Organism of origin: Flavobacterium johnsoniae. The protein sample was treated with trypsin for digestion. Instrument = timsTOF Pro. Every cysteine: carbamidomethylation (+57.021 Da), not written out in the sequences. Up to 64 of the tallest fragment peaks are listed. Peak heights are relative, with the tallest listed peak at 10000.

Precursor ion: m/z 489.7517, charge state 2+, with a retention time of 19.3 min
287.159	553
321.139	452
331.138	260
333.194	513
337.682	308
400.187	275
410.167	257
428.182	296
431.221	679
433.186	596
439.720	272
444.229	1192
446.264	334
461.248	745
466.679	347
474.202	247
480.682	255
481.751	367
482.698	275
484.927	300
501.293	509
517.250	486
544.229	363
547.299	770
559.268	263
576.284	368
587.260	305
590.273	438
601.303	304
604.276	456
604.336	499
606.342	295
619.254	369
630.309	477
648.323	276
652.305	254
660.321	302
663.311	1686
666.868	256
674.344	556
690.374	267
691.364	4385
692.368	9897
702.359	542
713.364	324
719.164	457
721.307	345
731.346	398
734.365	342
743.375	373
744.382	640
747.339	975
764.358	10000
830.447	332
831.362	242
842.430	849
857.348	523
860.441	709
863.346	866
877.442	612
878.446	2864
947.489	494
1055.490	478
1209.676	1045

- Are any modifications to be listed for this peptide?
  No.

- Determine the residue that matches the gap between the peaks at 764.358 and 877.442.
  Difference 113.084, in line with leucine or isoleucine (L/I) (residue mass 113.084).

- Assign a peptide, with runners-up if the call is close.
  TITSDQWK
Assignment confidence: 99%

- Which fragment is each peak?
  333.194 = y(2), 444.229 = y(3)-NH3, 461.248 = y(3), 576.284 = y(4), 663.311 = y(5), 747.339 = y(6)-NH3, 764.358 = y(6), 877.442 = y(7)

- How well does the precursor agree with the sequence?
  The calculated m/z equals 489.7482; accordingly, the error equals +7.2 ppm.

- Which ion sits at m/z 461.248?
  The identity of the m/z 461.248 peak is y(3): the last 3 residues (QWK), charge 1+.

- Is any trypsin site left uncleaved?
  None were missed.